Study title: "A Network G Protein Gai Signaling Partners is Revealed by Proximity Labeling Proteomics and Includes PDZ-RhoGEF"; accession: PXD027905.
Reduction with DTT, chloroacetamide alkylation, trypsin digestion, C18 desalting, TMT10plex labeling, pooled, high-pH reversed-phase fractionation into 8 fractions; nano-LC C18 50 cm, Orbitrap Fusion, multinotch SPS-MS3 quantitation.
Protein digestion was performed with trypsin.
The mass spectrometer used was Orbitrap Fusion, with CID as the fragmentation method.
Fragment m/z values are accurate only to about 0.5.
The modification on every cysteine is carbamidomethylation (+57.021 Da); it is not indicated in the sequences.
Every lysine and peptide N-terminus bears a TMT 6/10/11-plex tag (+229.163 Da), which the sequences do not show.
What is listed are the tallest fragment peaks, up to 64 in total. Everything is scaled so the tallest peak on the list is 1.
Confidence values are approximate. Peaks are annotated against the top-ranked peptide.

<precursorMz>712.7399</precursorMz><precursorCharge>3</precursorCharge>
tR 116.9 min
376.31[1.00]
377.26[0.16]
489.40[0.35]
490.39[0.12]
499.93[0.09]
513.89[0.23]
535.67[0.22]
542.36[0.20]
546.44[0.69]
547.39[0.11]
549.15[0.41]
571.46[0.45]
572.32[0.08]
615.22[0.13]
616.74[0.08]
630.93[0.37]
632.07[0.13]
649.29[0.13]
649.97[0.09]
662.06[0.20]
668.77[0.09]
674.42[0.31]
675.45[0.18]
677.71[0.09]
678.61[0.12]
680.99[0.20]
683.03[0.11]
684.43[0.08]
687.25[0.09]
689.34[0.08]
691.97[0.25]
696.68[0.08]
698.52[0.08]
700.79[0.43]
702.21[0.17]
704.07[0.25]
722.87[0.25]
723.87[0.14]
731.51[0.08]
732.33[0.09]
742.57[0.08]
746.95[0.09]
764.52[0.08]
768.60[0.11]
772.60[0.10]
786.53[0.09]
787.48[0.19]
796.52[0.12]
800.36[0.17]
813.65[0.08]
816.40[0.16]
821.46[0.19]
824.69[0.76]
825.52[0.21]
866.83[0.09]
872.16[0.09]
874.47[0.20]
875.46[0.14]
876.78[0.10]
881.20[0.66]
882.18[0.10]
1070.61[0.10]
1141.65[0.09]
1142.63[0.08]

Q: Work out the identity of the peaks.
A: 376.31 -> y1, 377.26 -> y1 isotope, 489.40 -> y2, 490.39 -> y2 isotope, 542.36 -> b3, 546.44 -> y3, 547.39 -> y3 isotope, 571.46 -> b10^2+, 674.42 -> y4, 722.87 -> b13-H2O^2+, 787.48 -> b6, 821.46 -> y5, 824.69 -> b15^2+, 872.16 -> b16-H2O^2+, 874.47 -> b7, 875.46 -> b7 isotope, 881.20 -> b16^2+, 1070.61 -> b9, 1141.65 -> b10, 1142.63 -> b10 isotope

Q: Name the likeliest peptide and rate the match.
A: QAISGTSPVASSFQGIK
Match probability: 99%

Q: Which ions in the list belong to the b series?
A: b3, b6, b7, b9, b10, b15 and b16.